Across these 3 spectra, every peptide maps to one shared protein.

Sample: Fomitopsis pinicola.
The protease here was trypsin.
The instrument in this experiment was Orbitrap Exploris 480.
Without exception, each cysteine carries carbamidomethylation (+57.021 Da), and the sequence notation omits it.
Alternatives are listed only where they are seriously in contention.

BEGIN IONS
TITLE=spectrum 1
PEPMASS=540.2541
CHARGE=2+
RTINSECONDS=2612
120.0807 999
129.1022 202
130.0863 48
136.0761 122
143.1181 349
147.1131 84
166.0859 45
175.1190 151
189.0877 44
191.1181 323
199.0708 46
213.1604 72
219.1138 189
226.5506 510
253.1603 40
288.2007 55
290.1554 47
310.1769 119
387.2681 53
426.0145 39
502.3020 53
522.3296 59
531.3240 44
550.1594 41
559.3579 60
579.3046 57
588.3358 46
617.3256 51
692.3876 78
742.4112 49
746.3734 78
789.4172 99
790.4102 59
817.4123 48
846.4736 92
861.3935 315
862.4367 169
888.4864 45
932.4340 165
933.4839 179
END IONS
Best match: FADEDDVLR
How sure: 99%
Peak labels: 120.0807 [Imm-F] | 191.1181 [a2] | 861.3935 [y7] | 219.1138 [b2] | 932.4340 [y8] | 175.1190 [y1] | 746.3734 [y6] | 213.1604 [int(VL)] | 288.2007 [y2] | 502.3020 [y4] | 387.2681 [y3] | 617.3256 [y5]

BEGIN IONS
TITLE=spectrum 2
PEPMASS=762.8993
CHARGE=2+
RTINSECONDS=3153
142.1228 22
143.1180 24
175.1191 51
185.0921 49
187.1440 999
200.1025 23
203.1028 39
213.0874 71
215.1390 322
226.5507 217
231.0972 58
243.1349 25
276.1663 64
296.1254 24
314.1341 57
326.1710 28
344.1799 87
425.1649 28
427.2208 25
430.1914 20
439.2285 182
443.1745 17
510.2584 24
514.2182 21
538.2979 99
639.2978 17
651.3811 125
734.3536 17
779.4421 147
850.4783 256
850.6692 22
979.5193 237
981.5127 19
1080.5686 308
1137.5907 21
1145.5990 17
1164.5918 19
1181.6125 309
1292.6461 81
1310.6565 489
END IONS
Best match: TIETTEAQLVYTR
How sure: 99%
Peak labels: 187.1440 [a2] | 1310.6565 [y11] | 215.1390 [b2] | 1181.6125 [y10] | 1080.5686 [y9] | 850.4783 [y7] | 979.5193 [y8] | 439.2285 [y3] | 779.4421 [y6] | 651.3811 [y5] | 538.2979 [y4] | 344.1799 [b3] | 1292.6461 [y11-H2O] | 213.0874 [int(ET-H2O)] | 276.1663 [y2] | 231.0972 [int(ET)] | 175.1191 [y1] | 185.0921 [int(TT-H2O)] | 203.1028 [int(TT)] | 326.1710 [b3-H2O] | 427.2208 [b4-H2O] | 243.1349 [int(IE)] | 200.1025 [int(AQ)] | 430.1914 [int(TEAQ)] | 1164.5918 [y10-NH3]

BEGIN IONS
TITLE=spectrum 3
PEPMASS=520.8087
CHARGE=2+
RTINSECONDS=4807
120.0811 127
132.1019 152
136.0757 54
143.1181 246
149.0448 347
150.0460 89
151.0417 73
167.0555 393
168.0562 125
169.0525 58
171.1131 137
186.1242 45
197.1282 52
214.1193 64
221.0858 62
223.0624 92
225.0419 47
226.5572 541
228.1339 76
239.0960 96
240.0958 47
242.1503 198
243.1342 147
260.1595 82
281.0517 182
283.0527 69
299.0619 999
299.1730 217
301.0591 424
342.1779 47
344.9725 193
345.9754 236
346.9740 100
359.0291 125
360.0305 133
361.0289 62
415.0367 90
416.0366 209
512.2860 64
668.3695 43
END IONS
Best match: AVQVNVGLQL
How sure: 99%
Peak labels: 143.1181 [a2] | 299.1730 [b3] | 242.1503 [y2-H2O] | 132.1019 [y1] | 243.1342 [y2-NH3] | 171.1131 [b2] | 260.1595 [y2] | 512.2860 [b5] | 668.3695 [b7]

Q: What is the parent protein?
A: Aldehyde dehydrogenase domain-containing protein (FOMPIDRAFT_1131909, S8DX43, Fomitopsis schrenkii).

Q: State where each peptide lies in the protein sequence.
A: TIETTEAQLVYTR (142-154), FADEDDVLR (409-417), AVQVNVGLQL (489-498).

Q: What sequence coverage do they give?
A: 32 of 498 amino acid residues (6%).